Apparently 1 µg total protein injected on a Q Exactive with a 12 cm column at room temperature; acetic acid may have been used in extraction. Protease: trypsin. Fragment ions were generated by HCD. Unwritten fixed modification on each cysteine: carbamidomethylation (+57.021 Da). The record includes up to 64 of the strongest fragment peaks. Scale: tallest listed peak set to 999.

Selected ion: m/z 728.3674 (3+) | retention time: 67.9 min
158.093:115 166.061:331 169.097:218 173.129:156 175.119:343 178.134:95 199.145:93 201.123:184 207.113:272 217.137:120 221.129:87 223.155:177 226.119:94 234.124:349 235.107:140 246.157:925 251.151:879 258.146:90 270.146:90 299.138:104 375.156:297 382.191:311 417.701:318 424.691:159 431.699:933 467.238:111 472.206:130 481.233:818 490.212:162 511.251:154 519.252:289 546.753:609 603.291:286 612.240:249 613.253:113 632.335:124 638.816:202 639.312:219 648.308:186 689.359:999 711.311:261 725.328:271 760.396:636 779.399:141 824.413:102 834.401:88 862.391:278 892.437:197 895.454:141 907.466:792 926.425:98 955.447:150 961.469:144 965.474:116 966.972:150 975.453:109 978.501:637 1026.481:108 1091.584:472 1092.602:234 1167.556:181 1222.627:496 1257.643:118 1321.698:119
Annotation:
175.119  y1
246.157  y2
519.252  y5
632.335  y6
689.359  y7
760.396  y8
907.466  y9
978.501  y10
1091.584  y11
1222.627  y12
1321.698  y13
966.972  y18^2
251.151  b2
382.191  b3
725.328  b6
862.391  b7
431.699  b7^2
481.233  b8^2
546.753  b9^2
603.291  b10^2
638.816  b11^2
158.093  y1-NH3
892.437  y17-H2O^2
223.155  a2
173.129  int LS-CO
201.123  int LS
258.146  int GLS
Top candidate: IHMIDDHVMLAFAGLSADAR, secure
Molecular formula: C95H151N27O28S2
Theoretical neutral mass: 2182.0663 Da
Precursor mass error: +6.4 ppm
Share of listed intensity explained: 65%
Neutral mass: 2182.080 Da